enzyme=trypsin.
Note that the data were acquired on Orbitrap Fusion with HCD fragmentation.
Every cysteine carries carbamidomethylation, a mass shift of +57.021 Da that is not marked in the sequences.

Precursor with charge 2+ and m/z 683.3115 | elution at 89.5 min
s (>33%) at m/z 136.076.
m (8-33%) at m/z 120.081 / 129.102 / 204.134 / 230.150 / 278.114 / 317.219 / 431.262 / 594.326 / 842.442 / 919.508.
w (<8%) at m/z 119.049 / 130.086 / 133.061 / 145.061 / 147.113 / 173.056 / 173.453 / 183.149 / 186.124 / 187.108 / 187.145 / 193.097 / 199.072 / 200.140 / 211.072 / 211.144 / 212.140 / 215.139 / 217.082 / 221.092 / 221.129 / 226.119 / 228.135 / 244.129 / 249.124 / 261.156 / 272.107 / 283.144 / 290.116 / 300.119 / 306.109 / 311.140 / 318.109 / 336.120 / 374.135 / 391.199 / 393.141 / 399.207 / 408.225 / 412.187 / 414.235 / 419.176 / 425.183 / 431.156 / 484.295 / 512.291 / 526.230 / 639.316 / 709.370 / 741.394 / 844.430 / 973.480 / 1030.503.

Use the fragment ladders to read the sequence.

The neutral mass calculated from the precursor m/z 683.3115 and charge 2+ is 1364.608 Da.

In the y series, reading runs from the C-terminus and begins at water plus a proton (19.018):
y1 147.113: +128.095 = K
y2 204.134: +57.021 = G
y3 317.219: +113.085 = L/I
y4 431.262: +114.043 = N
y5 594.326: +163.064 = Y
y6 741.394: +147.068 = F
y7 842.442: +101.048 = T
y8 973.480: +131.038 = M
y9 1030.503: +57.023 = G
Subtracting the last y ion from MH+: 335.11 = a stretch that the mass alone does not identify

The b series is read from the N-terminus and starts from a proton (1.007):
b2 173.056: +172.049 = a mass that would fit D + G
b3 336.120: +163.064 = Y
b4 393.141: +57.021 = G

Combined: {172.049}YGMTFYNLGK. These steps give only the mass of each gap. Any L could be I.

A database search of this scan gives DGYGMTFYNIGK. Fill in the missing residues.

DG accounts for the 172.049 gap (calc. 172.048).
Peptide mass: 1364.607 Da (calculated).

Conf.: 99%
Labelled peaks: imm F (120.081); y1-H2O (129.102); y1-NH3 (130.086); imm Y (136.076); a2 (145.061); y1 (147.113); b2 (173.056); y2-H2O (186.124); y2-NH3 (187.108); internal-GY-CO (193.097); internal-NI-CO (200.140); y2 (204.134); internal-GY (221.092); internal-TF-CO (221.129); internal-NI (228.135); internal-TF (249.124); internal-GMT-H2O (272.107); internal-YN (278.114); internal-FY-CO (283.144); internal-GMT (290.116); internal-FY (311.140); y3 (317.219); b3-H2O (318.109); b3 (336.120); internal-YNI (391.199); b4 (393.141); internal-TFY (412.187); y4-NH3 (414.235); internal-FYN (425.183); y4 (431.262); internal-TFYN (526.230); y5 (594.326); y6 (741.394); y7 (842.442); y8 (973.480); y9 (1030.503)